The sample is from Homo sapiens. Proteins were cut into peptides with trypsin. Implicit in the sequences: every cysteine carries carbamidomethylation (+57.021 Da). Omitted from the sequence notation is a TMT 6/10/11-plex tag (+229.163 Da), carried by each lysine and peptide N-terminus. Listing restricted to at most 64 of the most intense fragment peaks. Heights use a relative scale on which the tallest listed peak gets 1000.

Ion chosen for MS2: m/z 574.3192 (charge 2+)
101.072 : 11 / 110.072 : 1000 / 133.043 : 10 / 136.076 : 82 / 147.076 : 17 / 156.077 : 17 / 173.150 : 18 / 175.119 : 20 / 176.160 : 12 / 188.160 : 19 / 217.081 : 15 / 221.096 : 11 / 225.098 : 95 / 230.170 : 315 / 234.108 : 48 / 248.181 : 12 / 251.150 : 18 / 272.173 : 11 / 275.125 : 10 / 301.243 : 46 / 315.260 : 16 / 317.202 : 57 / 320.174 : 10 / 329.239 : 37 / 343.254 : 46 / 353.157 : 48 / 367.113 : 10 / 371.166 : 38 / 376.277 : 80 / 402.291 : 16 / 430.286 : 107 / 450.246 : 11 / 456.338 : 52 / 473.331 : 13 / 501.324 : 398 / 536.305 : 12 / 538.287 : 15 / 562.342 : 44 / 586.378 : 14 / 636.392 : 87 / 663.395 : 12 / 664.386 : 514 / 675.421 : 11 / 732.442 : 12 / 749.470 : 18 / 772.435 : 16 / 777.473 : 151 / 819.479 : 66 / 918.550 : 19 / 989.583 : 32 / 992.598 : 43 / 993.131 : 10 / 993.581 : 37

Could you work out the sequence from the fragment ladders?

From precursor m/z 574.3192 and charge 2+, the neutral mass comes to 1146.624 Da.

y ions read from the C-terminal end; the starting point is water plus a proton (19.018):
y1 147.076: +128.058 = Q
y2 234.108: +87.032 = S
y3 371.166: +137.058 = H
What is left from the last y ion to MH+: 776.47 = an open gap

Reading the b ions from the N-terminus, with a proton (1.007) as the start:
b1 317.202: +316.195 = S with the terminal +229.16
b2 430.286: +113.084 = L/I
b3 501.324: +71.038 = A
b4 664.386: +163.062 = Y
b5 777.473: +113.087 = L/I
From the final b ion to the whole peptide (MH+ minus water): 352.15 = an open gap

The matched peptide reads SLAYIHSQ and has a calculated mass of 1146.624 Da. The masses do not tell L from I, so that choice is not read from the ladders.

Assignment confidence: 0.99
Peaks accounted for: 101.072 [imm Q]; 110.072 [imm H]; 136.076 [imm Y]; 147.076 [y1]; 217.081 [y2-NH3]; 225.098 [int. HS]; 230.170 [cleaved tag]; 234.108 [y2]; 251.150 [int. IH]; 317.202 [b1]; 353.157 [y3-H2O]; 371.166 [y3]; 402.291 [a2]; 430.286 [b2]; 473.331 [a3]; 501.324 [b3]; 636.392 [a4]; 664.386 [b4]; 777.473 [b5]